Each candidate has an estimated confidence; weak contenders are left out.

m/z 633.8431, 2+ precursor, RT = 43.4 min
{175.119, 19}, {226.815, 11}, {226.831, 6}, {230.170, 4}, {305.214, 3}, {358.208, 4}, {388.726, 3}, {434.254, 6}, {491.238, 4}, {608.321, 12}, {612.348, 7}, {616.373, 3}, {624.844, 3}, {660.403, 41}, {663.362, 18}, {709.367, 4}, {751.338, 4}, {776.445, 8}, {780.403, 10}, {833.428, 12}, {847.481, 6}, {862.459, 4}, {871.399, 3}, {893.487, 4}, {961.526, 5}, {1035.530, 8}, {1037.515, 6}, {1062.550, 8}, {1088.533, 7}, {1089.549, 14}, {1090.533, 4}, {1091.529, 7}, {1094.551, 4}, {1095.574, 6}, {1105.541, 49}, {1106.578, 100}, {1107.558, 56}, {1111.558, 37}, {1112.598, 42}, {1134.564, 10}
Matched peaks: 175.119: y1, 491.238: y4, 833.428: y7, 434.254: b1, 663.362: b3, 776.445: b4, 847.481: b5, 961.526: b6, 305.214: whole tag
Best hit: [TMTpro]-ETQIANMR - probable, 90%
Intensity explained: 14%; Observed mass: 1265.672 Da; Stretches of unproven order: T2-Q3
Probable second peptide in the scan: [TMTpro]-TSDTALTVR, 2+, precursor 634.36. Ions: 608.321: b3, 660.403: y6, 709.367: b4, 780.403: b5, 862.459: y8, 893.487: b6

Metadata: Protease for the digest: trypsin. Instrument used: Orbitrap Fusion Lumos.